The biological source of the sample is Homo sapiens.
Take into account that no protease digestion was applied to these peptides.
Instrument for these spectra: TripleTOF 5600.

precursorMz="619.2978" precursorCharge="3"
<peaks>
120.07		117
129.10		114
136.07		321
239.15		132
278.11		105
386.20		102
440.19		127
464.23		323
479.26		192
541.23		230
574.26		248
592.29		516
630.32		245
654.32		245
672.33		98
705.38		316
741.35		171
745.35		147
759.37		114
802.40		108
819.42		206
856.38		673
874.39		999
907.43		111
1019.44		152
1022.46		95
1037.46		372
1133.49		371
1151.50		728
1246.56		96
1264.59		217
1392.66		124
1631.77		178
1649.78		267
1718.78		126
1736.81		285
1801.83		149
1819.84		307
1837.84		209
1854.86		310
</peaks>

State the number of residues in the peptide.
16 residues in total.

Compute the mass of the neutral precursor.
Neutral mass = 3 × (m/z − 1.00728) = 1854.872 Da.

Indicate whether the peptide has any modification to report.
Nope.

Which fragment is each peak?
120.07 = y1 +T, 464.23 = y4 +KES, 592.29 = y5 +Q, 705.38 = y6 +I, 819.42 = y7 +N, 672.33 = b6, 759.37 = b7 +S, 874.39 = b8 +D, 1037.46 = b9 +Y, 1151.50 = b10 +N, 1264.59 = b11 +I, 1392.66 = b12 +Q, 1649.78 = b14 +KE, 1736.81 = b15 +S, 802.40 = y7-NH3, 440.19 = b4-H2O, 541.23 = b5-H2O, 654.32 = b6-H2O, 741.35 = b7-H2O, 856.38 = b8-H2O, 1019.44 = b9-H2O, 1133.49 = b10-H2O, 1246.56 = b11-H2O, 1631.77 = b14-H2O, 1718.78 = b15-H2O, 278.11 = int YN, 386.20 = int QKE, 136.07 = imm. Y

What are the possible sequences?
EDGRTLSDYNIQKEST
Match confidence: 99%

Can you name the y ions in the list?
y1, y4, y5, y6 and y7.